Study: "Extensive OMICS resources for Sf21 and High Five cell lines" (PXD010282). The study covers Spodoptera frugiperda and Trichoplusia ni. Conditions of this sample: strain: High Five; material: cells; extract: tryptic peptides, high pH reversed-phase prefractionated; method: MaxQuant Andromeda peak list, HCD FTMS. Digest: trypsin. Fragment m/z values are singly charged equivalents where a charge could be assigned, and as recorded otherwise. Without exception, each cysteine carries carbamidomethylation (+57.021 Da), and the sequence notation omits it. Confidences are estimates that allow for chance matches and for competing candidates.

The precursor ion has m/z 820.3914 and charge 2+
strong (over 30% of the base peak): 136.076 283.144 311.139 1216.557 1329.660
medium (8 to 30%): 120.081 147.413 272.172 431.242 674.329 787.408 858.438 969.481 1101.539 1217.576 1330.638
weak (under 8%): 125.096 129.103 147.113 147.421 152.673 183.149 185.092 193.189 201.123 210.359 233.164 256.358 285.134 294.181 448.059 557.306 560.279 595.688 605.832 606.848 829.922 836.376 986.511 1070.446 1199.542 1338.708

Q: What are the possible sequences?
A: YFIDDQALNEHFK [99%]

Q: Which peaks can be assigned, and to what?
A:
283.14,a2
311.14,b2
1216.56,y10
136.08,immonium Y
1329.66,y11
120.08,immonium F
431.24,y3
858.44,y7
674.33,y5
969.48,y8-NH3
1101.54,y9
787.41,y6
1199.54,y10-NH3
986.51,y8
285.13,internal HF
560.28,y4
147.11,y1
294.18,y2
129.10,y1-H2O

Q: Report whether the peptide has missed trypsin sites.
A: No site was missed.

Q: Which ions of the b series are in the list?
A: b2.

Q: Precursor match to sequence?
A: The mass error is +0.3 ppm, as the calculated m/z is 820.3912.